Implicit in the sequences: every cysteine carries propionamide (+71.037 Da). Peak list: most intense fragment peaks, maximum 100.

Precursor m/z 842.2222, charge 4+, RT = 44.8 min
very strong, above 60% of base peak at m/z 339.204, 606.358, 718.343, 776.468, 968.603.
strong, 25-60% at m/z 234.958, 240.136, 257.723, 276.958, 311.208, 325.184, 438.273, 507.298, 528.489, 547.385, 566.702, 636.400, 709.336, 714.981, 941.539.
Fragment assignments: y8+ = 968.603, y17++ = 941.539, b4+ = 339.204, b6+ +PA = 507.298, b9+ +AVV = 776.468, a4+ = 311.208, internal-APA = 240.136, internal-PAAVV = 438.273
Match: VAPAPAAVVPPTGPGMAPVPTGVFTDIPISNIRR [0.60]

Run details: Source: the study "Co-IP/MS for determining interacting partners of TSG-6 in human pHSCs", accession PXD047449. Sampled organism(s): Homo sapiens. Sample conditions: material: primary hepatic stellate cells; treatment: vehicle (PBS); time: 2 h; extract: anti-His tag co-immunoprecipitation. Digestion of the proteins employed trypsin. The measurements used Orbitrap Fusion as the mass spectrometer and HCD for fragmentation.